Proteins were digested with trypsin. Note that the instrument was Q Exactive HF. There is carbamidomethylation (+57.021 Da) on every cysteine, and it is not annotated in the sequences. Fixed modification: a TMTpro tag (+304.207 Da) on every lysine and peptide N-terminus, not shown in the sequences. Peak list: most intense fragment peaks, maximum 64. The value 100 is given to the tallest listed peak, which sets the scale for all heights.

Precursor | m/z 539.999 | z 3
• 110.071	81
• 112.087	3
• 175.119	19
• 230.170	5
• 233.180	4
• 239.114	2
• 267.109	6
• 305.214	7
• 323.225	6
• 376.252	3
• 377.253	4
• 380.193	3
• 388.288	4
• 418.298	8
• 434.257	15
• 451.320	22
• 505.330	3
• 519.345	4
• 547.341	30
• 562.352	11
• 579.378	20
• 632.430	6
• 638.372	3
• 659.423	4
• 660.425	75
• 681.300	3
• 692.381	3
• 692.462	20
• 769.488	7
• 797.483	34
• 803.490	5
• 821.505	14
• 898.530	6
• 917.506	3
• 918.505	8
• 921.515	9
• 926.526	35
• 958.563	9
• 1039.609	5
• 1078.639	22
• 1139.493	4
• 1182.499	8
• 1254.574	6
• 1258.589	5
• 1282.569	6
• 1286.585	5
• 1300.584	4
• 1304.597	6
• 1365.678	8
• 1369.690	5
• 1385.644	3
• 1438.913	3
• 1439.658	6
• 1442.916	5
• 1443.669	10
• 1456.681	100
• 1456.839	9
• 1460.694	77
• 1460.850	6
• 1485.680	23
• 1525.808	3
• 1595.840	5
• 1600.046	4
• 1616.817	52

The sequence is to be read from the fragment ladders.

The neutral mass of the precursor (m/z 539.999, 3+) is 1616.975 Da.

y series, C-terminal end first, starting from the mass of water plus a proton (19.018):
y1 451.320: +432.302 = K(+304.21)
y2 579.378: +128.058 = Q
y3 692.462: +113.084 = L/I
y4 821.505: +129.043 = E
y5 958.563: +137.058 = H
What remains between the final y ion and the whole peptide (MH+)? 659.42 = a gap, left open

b series, reading in from the N-terminus, initial value a proton (1.007):
b1 434.257: +433.250 = E with the terminal +304.21
b2 547.341: +113.084 = L/I
b3 660.425: +113.084 = L/I
b4 797.483: +137.058 = H
b5 926.526: +129.043 = E
b6 1039.609: +113.083 = L/I
Remainder from the last b ion to MH+ minus water: 560.36 = possibly K(+304.21) + Q (order not shown)

The peptide in the match is EILHEIQK, at 1616.975 Da by calculation. The steps do not tell L from I, so the letters chosen there are not shown by the ladders.

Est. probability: 0.99
Peak annotations:
451.320,y(1) +K
579.378,y(2) +Q
692.462,y(3) +I
821.505,y(4) +E
958.563,y(5) +H
434.257,b(1) +E
547.341,b(2) +I
660.425,b(3) +L
797.483,b(4) +H
926.526,b(5) +E
1039.609,b(6) +I
562.352,y(2)-NH3
803.490,y(4)-H2O
519.345,a(2)
632.430,a(3)
769.488,a(4)
898.530,a(5)
239.114,HE-CO internal
267.109,HE internal
380.193,LHE internal
110.071,imm(H)
305.214,tag ion